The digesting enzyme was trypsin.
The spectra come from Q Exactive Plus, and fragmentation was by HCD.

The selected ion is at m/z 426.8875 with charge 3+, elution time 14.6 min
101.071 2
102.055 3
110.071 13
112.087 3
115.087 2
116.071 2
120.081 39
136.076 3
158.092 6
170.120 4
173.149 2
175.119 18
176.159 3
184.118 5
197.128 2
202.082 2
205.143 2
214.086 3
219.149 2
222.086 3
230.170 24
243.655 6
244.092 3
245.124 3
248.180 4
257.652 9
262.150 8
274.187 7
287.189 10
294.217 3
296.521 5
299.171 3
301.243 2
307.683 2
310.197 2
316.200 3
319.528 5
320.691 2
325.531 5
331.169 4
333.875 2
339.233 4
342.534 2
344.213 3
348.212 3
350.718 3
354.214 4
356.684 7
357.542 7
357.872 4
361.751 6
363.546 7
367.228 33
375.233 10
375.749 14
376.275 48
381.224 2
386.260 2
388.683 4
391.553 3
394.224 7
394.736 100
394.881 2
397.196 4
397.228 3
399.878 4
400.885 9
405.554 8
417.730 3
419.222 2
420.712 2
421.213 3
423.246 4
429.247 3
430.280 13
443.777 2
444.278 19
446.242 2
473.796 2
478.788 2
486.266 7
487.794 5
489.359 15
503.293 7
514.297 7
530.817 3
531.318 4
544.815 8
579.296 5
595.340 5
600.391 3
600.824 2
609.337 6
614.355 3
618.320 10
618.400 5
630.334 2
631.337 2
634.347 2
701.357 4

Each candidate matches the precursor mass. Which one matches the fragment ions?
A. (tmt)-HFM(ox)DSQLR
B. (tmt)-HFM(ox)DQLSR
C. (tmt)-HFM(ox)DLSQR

B
Looking at matched b and y ions, we get 9 for A, 11 for B and 9 for C.

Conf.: 0.99
Assigned peaks: 175.119 -> y1, 262.150 -> y2, 375.233 -> y3, 503.293 -> y4, 618.320 -> y5, 367.228 -> b1, 184.118 -> b1^2, 514.297 -> b2, 257.652 -> b2^2, 331.169 -> b3^2, 388.683 -> b4^2, 158.092 -> y1-17, 245.124 -> y2-17, 486.266 -> y4-17, 701.357 -> y6-64, 339.233 -> a1, 405.554 -> precursor-64^3, 421.213 -> precursor-17^3, 101.071 -> Q immonium, 110.071 -> H immonium, 112.087 -> R-17 immonium, 120.081 -> F immonium, 230.170 -> tag ion